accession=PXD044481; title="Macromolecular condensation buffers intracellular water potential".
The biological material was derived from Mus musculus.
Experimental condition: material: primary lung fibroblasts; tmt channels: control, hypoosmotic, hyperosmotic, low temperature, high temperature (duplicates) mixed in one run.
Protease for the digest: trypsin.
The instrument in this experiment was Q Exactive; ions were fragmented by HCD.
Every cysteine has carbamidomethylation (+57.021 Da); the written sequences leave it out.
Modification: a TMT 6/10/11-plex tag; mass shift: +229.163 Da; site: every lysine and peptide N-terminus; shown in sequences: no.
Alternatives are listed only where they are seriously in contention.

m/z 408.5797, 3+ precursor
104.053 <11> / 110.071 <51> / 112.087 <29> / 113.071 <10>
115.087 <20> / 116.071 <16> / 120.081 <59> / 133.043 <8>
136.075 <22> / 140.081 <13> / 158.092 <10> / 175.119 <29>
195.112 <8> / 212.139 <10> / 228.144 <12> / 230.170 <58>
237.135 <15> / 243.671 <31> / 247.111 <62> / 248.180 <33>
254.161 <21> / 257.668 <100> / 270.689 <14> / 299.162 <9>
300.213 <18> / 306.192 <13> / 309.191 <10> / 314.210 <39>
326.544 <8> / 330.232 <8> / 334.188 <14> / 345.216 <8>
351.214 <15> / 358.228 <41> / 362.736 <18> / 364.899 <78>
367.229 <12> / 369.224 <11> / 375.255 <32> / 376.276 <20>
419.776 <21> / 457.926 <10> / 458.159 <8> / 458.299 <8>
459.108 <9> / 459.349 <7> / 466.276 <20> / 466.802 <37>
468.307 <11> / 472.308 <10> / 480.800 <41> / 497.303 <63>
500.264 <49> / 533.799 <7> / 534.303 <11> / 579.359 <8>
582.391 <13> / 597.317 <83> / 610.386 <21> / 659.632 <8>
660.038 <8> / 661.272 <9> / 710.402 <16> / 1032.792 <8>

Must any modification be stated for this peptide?
Negative.

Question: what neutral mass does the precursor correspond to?
Neutral mass: 1222.717 Da; formula: (m/z − 1.00728) × 3.

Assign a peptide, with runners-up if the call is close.
- QRLPPRPM (0.99)

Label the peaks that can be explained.
104.053 imm M
112.087 imm R-17
230.170 intact tag
247.111 y2
257.668 b2(2+)
299.162 y5(2+)
314.210 b3(2+)
330.232 a1
351.214 int(PPR)
358.228 b1
362.736 b4(2+)
480.800 b6-17(2+)
497.303 b2-17
500.264 y4
597.317 y5
610.386 b3-17
710.402 y6